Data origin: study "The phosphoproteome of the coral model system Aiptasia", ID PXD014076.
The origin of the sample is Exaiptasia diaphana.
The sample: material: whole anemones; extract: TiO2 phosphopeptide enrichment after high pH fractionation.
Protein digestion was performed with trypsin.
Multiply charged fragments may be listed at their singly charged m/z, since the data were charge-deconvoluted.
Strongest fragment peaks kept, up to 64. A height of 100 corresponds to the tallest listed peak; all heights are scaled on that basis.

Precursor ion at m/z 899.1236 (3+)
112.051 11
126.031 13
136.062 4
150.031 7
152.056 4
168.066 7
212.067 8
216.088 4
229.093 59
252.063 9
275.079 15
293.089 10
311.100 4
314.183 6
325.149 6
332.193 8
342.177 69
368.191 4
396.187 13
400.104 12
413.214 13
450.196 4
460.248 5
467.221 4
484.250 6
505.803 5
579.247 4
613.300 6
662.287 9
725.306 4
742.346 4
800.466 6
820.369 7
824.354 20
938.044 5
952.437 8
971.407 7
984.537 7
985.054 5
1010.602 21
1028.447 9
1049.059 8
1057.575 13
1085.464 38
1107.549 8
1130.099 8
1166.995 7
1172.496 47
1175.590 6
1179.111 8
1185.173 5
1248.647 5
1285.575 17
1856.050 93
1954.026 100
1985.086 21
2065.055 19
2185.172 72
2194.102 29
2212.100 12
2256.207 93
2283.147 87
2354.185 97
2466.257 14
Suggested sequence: NNLAAEEPPRQVQS(+79.97)APINILQANK
Chance of being right: 0.90
Molecular formula: C112H188N35O40P | Monoisotopic mass: 2694.3490 Da | Precursor error: -0.0 ppm | Intensity explained: 71% | Bonds covered: 11 of 23 | Measured neutral mass: 2694.349 Da | Order not fixed by the main ion series: P8-Q13, S14-A15, P16-I17, N18-L20, A22-K24
Labelled peaks: [(332.193, "y3"), (460.248, "y4"), (800.466, "y7"), (1010.602, "y9"), (505.803, "y9++"), (1248.647, "y11"), (1954.026, "y17"), (2212.100, "y19"), (2283.147, "y20"), (2354.185, "y21"), (229.093, "b2"), (342.177, "b3"), (413.214, "b4"), (484.250, "b5"), (613.300, "b6"), (1856.050, "y17-H3PO4"), (1985.086, "y18-H3PO4"), (2065.055, "y18-H2O"), (2194.102, "y19-H2O"), (1057.575, "y19-H3PO4++"), (2185.172, "y20-H3PO4"), (2256.207, "y21-H3PO4"), (212.067, "b2-NH3"), (325.149, "b3-NH3"), (396.187, "b4-NH3"), (467.221, "b5-NH3"), (725.306, "b7-NH3"), (314.183, "a3")]